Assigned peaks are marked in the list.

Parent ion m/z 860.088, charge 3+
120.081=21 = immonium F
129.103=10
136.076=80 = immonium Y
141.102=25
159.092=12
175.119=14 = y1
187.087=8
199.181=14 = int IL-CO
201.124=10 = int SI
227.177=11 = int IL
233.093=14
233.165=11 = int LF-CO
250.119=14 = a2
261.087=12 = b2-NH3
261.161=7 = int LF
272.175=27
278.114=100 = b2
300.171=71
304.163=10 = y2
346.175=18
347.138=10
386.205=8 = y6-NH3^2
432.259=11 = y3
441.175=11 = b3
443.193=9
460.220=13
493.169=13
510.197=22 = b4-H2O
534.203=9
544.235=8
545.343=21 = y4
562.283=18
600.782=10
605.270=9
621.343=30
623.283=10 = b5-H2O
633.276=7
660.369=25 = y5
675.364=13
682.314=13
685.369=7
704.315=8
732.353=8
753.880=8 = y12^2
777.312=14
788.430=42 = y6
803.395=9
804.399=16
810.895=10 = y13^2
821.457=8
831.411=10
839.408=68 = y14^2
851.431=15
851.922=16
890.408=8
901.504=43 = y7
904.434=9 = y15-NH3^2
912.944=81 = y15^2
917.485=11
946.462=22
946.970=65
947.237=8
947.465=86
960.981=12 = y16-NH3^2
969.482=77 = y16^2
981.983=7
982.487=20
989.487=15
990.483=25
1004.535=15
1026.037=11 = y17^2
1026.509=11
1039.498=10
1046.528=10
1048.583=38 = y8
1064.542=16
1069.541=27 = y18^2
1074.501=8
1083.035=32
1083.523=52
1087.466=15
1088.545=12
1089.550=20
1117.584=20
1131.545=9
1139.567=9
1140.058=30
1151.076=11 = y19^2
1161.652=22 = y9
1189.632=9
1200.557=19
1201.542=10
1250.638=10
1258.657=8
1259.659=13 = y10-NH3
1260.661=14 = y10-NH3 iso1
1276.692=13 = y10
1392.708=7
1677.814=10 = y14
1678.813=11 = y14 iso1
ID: YNYSILFGNDDDLFLQDLKER (prob. 99%)
Modifications: none
Chemical formula: C117H172N28O38
Intensity explained: 47%
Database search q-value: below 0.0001
Protein: CBS domain containing protein (Celly_1942, F0RD63)
Neutral mass: 2577.242 Da
Order taken from the database: Y1-N2

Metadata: The study's record names Cellulophaga lytica and Pseudosulfitobacter pseudonitzschiae. Cells harvested from RMAR agar plates, lysed in SDS/DTT buffer by sonication, digested using protein aggregation capture on microparticles; nano-LC (nLC1000) Orbitrap Exploris 480 data-dependent MS/MS, label-free quantification with MaxQuant. Conditions of this sample: material: cells from agar colonies; medium: RMAR agar (1.2% agar). The proteins had been digested by trypsin. Instrument = Orbitrap Exploris 480; fragmentation = HCD.